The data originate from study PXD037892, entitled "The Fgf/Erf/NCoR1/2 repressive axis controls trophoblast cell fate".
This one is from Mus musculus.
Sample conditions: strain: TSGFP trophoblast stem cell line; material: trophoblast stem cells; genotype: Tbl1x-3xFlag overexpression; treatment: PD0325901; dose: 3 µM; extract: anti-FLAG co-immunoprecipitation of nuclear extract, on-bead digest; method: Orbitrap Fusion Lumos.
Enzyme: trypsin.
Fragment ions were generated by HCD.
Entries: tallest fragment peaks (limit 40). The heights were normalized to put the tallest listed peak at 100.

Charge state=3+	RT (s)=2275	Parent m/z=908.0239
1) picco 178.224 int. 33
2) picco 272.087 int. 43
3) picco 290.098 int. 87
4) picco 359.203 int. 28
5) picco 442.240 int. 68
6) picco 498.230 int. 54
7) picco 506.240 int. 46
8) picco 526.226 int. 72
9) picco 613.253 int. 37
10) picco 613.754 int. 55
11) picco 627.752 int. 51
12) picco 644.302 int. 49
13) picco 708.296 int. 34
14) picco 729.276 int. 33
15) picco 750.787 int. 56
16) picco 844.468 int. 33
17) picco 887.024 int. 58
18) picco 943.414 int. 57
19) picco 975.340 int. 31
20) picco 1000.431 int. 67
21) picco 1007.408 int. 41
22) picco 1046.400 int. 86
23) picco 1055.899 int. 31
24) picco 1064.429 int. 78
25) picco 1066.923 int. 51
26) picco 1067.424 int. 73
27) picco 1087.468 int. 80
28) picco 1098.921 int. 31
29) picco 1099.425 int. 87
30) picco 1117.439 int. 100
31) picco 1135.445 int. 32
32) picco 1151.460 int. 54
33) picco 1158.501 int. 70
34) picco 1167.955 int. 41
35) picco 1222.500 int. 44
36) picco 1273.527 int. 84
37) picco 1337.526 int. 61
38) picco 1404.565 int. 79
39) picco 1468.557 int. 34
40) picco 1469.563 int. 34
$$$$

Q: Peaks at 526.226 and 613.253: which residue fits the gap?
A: Measured gap 87.027 versus residue mass 87.032: a match to serine (S).

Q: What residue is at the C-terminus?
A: Arginine, written R.

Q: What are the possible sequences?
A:
  SSDVHSSGSSDAHMDASGPSDSDM[+15.9949]PSR | 99%

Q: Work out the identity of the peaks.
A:
m/z 272.087: b3-H2O
m/z 290.098: b3
m/z 359.203: y3
m/z 442.240: y4-CH4SO
m/z 498.230: a5
m/z 506.240: y4
m/z 526.226: b5
m/z 613.253: b6
m/z 627.752: b13 2+
m/z 644.302: y6-CH4SO
m/z 708.296: y6
m/z 750.787: b15 2+
m/z 943.414: y9-CH4SO
m/z 1000.431: y10-CH4SO
m/z 1007.408: y9
m/z 1046.400: b11
m/z 1064.429: y10
m/z 1066.923: y22-CH4SO 2+
m/z 1067.424: y22-CH4SO 2+ 13C
m/z 1087.468: y11-CH4SO
m/z 1098.921: y22 2+
m/z 1099.425: b12-H2O
m/z 1117.439: b12
m/z 1151.460: y11
m/z 1158.501: y12-CH4SO
m/z 1222.500: y12
m/z 1273.527: y13-CH4SO
m/z 1337.526: y13
m/z 1404.565: y14-CH4SO
m/z 1468.557: y14
m/z 1469.563: y14 13C